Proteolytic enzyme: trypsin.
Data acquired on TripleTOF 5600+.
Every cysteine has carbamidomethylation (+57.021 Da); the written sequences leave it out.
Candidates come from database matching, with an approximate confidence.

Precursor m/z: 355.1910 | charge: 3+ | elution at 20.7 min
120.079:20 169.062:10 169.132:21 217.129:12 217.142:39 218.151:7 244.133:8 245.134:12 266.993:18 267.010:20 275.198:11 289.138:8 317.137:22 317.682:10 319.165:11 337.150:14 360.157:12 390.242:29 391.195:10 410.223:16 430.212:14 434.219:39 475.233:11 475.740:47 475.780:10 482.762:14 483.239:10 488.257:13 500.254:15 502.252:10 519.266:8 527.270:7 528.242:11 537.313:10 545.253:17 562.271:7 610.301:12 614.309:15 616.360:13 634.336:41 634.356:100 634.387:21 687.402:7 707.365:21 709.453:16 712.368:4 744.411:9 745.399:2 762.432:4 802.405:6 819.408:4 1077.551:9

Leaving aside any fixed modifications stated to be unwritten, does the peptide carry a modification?
No modifications to list.

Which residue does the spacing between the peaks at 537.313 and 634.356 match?
Gap 97.043: proline (P), residue mass 97.053.

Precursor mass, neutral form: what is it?
Computed: 1062.551 Da. Method: (m/z − 1.00728) × 3.

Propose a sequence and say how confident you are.
- LMGQPFDKK (prob. 0.98)

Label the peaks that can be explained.
390.242 → y3
537.313 → y4
634.356 → y5
317.682 → y5^2
410.223 → y7^2
475.740 → y8^2
245.134 → b2
430.212 → b4
527.270 → b5
744.411 → y6-H2O
745.399 → y6-NH3
802.405 → y7-NH3
360.157 → internal PFD
120.079 → imm F

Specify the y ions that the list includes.
y3, y4, y5, y7 and y8.